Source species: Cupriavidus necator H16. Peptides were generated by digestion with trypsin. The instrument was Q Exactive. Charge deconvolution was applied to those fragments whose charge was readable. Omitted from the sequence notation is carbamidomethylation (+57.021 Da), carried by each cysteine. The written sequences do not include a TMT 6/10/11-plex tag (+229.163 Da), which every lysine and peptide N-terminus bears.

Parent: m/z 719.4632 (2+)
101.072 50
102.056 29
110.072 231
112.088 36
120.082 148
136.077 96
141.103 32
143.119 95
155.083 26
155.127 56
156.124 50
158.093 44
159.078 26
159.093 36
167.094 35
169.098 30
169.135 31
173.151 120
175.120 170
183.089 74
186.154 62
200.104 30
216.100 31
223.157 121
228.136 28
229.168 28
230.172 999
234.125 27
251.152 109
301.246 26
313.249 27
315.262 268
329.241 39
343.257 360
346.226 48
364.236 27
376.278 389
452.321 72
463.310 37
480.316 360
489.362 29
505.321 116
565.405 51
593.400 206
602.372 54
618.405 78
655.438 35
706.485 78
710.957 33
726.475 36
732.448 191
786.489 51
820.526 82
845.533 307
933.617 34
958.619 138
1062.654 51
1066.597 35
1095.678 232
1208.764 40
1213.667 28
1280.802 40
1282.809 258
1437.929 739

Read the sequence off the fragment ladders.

Given a precursor m/z of 719.4632 and a charge of 2+, the neutral mass equals 1436.912 Da.

For the y series, read from the C-terminus and start from water plus a proton (19.018):
y1 376.278: +357.260 = K(+229.16)
y2 505.321: +129.043 = E
y3 618.405: +113.084 = L/I
y4 732.448: +114.043 = N
y5 845.533: +113.085 = L/I
y6 958.619: +113.086 = L/I
y7 1095.678: +137.059 = H
Subtracting the last y ion from MH+: 342.24 = L/I with the terminal +229.16

b ladder from the N-terminus, baseline proton = 1.007:
b1 343.257: +342.250 = L/I with the terminal +229.16
b2 480.316: +137.059 = H
b3 593.400: +113.084 = L/I
b4 706.485: +113.085 = L/I
b5 820.526: +114.041 = N
b6 933.617: +113.091 = L/I
b7 1062.654: +129.037 = E
Remaining mass between the last b ion and MH+ - H2O: 357.25 = K(+229.16)

The matching peptide is IHIINLEK; 1436.912 Da is its calculated mass. The steps do not tell L from I, so the letters chosen there are not shown by the ladders.

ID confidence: 99%
Explained peaks: 102.056 [immonium E]; 110.072 [immonium H]; 223.157 [internal-HI-CO]; 228.136 [internal-IN]; 230.172 [cleaved tag]; 251.152 [internal-HI]; 315.262 [a1+]; 343.257 [b1+]; 364.236 [internal-HII]; 376.278 [y1+]; 452.321 [a2+]; 480.316 [b2+]; 505.321 [y2+]; 565.405 [a3+]; 593.400 [b3+]; 618.405 [y3+]; 706.485 [b4+]; 710.957 [precursor-NH3++]; 732.448 [y4+]; 820.526 [b5+]; 845.533 [y5+]; 933.617 [b6+]; 958.619 [y6+]; 1062.654 [b7+]; 1095.678 [y7+]; 1437.929 [precursor+]